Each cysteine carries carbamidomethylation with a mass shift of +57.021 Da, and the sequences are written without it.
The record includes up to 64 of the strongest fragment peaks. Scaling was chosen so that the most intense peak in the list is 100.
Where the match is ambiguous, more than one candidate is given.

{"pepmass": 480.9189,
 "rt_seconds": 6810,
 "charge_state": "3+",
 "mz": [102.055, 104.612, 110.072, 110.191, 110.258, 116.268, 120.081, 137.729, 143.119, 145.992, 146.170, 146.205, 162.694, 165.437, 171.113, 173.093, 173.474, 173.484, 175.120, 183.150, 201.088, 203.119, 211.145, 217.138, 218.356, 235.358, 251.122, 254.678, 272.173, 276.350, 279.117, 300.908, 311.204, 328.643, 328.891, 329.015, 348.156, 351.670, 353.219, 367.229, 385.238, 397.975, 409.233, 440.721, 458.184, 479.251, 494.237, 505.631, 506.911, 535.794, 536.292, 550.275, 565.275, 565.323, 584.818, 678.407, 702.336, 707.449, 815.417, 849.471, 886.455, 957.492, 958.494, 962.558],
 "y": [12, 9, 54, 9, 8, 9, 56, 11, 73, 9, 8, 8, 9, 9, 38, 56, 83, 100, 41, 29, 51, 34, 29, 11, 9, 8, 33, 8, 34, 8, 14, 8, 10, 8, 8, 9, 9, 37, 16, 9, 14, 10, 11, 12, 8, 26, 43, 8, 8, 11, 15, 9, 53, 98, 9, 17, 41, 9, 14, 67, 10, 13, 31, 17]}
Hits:
  AEFMLGNIGVHPR, 0.99
Modifications: none | Elemental formula: C64H101N19O17S | Theoretical neutral mass: 1439.7344 Da | Mass error: +0.4 ppm | Explained intensity: 34% | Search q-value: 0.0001 | Observed mass: 1439.735 Da | Stretches of unproven order: A1-E2, G6-N7, G9-V10
Explained peaks:
565.32  y(5)
849.47  y(8)
173.09  a(2)
120.08  Imm-F
110.07  Imm-H
201.09  b(2)
175.12  y(1)
272.17  y(2)
678.41  y(6)
962.56  y(9)
102.06  Imm-E
409.23  y(3)
348.16  b(3)
Apparently also in the isolation window: GLTPLAAIHAGFDR, 3+, precursor 480.27. Ions: b(2) 171.11, y(4) 494.24, y(5) 565.28, y(6) 702.34, y(7) 815.42, y(8) 886.46, y(9) 957.49

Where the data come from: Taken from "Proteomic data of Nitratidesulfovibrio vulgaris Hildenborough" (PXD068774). Taxonomy: Nitratidesulfovibrio vulgaris str. Hildenborough. The sample: strain: Hildenborough DSM 644; material: whole cell pellet; treatment: no sulfamethoxazole; dose: 0 µM; medium: hydrogen, acetate, sulfate; time: day 31, late stationary phase; extract: tryptic digest of crude extract. The proteins were cleaved with trypsin. Instrument = Orbitrap Fusion; fragmentation = HCD.